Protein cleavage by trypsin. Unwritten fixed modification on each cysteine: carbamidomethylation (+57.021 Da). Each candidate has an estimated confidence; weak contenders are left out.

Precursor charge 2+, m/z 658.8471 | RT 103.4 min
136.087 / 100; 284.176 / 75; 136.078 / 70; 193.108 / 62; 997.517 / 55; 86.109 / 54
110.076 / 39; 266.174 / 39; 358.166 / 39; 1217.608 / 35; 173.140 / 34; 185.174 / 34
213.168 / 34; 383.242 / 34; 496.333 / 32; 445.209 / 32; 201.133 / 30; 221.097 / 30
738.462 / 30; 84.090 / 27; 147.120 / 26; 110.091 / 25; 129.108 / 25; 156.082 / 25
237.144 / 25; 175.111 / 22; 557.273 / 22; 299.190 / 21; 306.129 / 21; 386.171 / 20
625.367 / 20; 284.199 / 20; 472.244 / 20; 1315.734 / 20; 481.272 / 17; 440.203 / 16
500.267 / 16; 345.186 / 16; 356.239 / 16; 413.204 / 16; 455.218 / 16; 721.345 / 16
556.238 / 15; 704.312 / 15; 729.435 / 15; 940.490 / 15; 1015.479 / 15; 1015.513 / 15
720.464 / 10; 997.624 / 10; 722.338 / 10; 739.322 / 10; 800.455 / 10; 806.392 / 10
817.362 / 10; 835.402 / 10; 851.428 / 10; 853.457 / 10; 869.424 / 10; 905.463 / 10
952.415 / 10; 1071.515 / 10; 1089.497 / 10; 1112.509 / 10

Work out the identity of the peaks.
284.176 -> y2 +HK | 383.242 -> y3 +V | 496.333 -> y4 +L | 625.367 -> y5 +E | 738.462 -> y6 +I | 997.517 -> y9 +GSD | 1217.608 -> y11 +GY | 1015.513 -> b10-H2O | 136.078 -> Imm-Y

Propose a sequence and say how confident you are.
* VGYGSDIELVHK - 0.99

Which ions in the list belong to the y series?
y2, y3, y4, y5, y6, y9 and y11.

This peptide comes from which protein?
Mechanosensitive ion channel family protein (EGM89_06715, A0AB74KL14, Helicobacter pylori), residues 181 to 192 (not unique: other genes encoding it, 34).

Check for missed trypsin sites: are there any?
None present.